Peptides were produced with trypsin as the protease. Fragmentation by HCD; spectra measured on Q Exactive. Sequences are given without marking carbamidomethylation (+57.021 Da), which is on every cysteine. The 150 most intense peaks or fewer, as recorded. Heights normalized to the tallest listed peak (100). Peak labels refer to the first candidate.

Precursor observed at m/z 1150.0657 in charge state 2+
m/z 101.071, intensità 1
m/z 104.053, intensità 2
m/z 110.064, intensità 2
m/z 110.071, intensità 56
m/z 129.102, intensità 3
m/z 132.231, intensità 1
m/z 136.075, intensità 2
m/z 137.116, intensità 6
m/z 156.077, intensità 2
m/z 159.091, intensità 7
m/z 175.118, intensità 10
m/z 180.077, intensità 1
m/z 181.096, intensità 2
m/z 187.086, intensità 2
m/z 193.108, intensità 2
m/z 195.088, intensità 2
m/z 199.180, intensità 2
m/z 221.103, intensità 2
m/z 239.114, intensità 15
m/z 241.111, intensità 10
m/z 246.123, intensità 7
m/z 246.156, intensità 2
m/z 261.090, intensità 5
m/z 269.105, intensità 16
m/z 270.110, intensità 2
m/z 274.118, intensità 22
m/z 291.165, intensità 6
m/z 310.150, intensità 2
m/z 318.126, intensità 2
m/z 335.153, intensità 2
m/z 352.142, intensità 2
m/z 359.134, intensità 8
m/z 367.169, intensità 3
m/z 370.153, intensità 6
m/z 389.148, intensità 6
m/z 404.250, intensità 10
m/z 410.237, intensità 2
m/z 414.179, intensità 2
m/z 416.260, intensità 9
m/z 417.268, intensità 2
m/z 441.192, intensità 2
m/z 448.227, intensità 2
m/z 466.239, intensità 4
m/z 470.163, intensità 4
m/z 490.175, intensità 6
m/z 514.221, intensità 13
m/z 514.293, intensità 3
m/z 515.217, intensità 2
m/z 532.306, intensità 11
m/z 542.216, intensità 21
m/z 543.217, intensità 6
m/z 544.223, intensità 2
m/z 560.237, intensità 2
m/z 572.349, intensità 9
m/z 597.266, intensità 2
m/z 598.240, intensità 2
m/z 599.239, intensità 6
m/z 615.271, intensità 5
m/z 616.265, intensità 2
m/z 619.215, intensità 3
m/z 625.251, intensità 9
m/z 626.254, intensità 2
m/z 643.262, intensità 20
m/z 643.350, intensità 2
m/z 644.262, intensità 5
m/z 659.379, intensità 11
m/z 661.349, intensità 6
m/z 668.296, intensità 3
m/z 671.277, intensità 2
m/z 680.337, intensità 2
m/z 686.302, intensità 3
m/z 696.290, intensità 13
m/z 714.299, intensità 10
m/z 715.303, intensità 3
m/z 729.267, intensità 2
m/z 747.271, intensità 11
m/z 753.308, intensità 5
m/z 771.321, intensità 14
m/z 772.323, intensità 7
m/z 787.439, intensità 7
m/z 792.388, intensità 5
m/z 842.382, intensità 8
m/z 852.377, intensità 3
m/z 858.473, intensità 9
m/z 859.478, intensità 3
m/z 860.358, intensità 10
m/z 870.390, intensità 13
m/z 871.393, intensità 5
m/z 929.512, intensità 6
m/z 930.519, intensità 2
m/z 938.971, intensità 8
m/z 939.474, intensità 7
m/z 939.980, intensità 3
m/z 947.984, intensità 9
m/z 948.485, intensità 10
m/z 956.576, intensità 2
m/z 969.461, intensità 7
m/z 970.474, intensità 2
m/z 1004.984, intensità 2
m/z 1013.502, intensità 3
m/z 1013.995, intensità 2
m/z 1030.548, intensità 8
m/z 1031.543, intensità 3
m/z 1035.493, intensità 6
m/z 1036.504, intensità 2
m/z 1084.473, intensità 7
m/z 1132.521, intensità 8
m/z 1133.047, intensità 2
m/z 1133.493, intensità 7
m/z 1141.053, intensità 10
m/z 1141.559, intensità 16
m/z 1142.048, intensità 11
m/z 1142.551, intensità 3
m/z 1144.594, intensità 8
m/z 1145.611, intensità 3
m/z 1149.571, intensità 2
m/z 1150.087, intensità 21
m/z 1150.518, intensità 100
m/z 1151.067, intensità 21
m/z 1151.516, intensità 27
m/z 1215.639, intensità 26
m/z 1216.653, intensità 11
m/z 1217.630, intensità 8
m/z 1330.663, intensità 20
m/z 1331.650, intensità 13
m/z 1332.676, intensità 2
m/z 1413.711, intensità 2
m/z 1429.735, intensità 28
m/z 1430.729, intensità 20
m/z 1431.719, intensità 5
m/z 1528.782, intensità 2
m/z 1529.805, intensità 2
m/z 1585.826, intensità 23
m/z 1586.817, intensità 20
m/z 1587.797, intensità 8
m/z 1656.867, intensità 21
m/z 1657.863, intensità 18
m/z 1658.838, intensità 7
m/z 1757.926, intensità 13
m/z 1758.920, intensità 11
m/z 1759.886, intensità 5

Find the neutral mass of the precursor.
2298.117 Da, i.e. (m/z − 1.00728) × 2.

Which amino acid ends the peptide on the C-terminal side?
That is arginine (R).

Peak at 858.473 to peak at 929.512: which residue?
A difference of 71.039 is observed; it matches alanine (A), residue mass 71.037.

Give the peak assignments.
y1 (175.118); y2 (246.156); y4 (416.260); y6 (572.349); y7 (659.379); y8 (787.439); y9 (858.473); y10 (929.512); y11 (1030.548); y12 (1144.594); y13 (1215.639); y14 (1330.663); y15 (1429.735); y17 (1585.826); y18 (1656.867); y20(2+) (947.984); y21(2+) (1013.502); b2 (274.118); b4 (542.216); b5 (643.262); b6 (714.299); b7 (771.321); b8 (870.390); b9 (969.461); b10 (1084.473); y20-18(2+) (938.971); y21-17(2+) (1004.984); b5-18 (625.251); b6-18 (696.290); b7-18 (753.308); b8-18 (852.377); a2 (246.123); a4 (514.221); a5 (615.271); a6 (686.302); p-18(2+) (1141.053); p-17(2+) (1141.559); internal-HT-18 (221.103); internal-HT (239.114); internal-MH-28 (241.111); internal-MH (269.105); internal-HTA (310.150); internal-WM (318.126); internal-MHT-18 (352.142); internal-HTAG (367.169); internal-MHT (370.153); internal-MHTA (441.192); Q immonium (101.071); M immonium (104.053); H immonium (110.071); W immonium (159.091); internal-MH iso1 (270.110); b4 iso1 (543.217); b4 iso2 (544.223); b5-18 iso1 (626.254); b5 iso1 (644.262); b6 iso1 (715.303); b7 iso1 (772.323); y9 iso1 (859.478); b8 iso1 (871.393); y10 iso1 (930.519); y20-18(2+) iso1 (939.474); y20-18(2+) iso2 (939.980); y20(2+) iso1 (948.485); y21(2+) iso1 (1013.995); y11 iso1 (1031.543); y15 iso1 (1430.729); y17 iso1 (1586.817); y18 iso1 (1657.863)

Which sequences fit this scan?
SWMHTAGVVDANTAAQSGVGLAR
ID confidence: near certain, 99%

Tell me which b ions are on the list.
b2, b4, b5, b6, b7, b8, b9 and b10.